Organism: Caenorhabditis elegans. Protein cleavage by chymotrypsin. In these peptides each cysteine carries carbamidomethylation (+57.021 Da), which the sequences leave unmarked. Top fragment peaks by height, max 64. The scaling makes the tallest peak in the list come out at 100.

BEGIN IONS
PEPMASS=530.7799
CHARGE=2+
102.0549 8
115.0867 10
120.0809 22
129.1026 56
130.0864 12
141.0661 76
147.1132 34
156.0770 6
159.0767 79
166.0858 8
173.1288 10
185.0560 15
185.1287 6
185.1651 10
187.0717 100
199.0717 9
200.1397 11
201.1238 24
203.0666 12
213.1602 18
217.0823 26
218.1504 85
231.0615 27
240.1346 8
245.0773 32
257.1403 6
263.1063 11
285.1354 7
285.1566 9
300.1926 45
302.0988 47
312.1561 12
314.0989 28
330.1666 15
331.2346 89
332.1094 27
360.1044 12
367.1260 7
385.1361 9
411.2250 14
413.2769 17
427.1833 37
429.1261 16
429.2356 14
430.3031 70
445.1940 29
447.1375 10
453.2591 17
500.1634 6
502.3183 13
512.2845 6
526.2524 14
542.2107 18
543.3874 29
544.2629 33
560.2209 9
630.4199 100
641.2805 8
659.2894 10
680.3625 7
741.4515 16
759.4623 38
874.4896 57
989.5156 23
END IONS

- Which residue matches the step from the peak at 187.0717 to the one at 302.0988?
  Observed difference: 115.0271. Matching residue: aspartate (D). Residue mass: 115.0269.

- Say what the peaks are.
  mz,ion
102.0549,E immonium
129.1026,y1-H2O
130.0864,y1-NH3
147.1132,y1
159.0767,a2
185.1287,int(IA)
185.1651,int(IV-CO)
187.0717,b2
199.0717,int(ES-H2O)
200.1397,y2-H2O
201.1238,y2-NH3
203.0666,int(DD-CO)
213.1602,int(IV)
217.0823,int(ES)
218.1504,y2
231.0615,int(DD)
245.0773,int(DE)
300.1926,int(SIV)
302.0988,b3
312.1561,int(ESI-H2O)
314.0989,int(DES-H2O)
330.1666,int(ESI)
331.2346,y3
332.1094,int(DES)
360.1044,int(DDE)
413.2769,y4-NH3
429.2356,y8-NH3^2
430.3031,y4
445.1940,int(DESI)
447.1375,int(DDES)
500.1634,b5-H2O
543.3874,y5
630.4199,y6
741.4515,y7-H2O
759.4623,y7
874.4896,y8
989.5156,y9

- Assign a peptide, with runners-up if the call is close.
  ADDESIVIAK - firm, 99%

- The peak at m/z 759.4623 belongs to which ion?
  The signal at m/z 759.4623 corresponds to y7, namely the last 7 residues (ESIVIAK), charge 1+.

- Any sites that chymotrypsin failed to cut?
  No, none.

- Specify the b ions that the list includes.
  b2 and b3.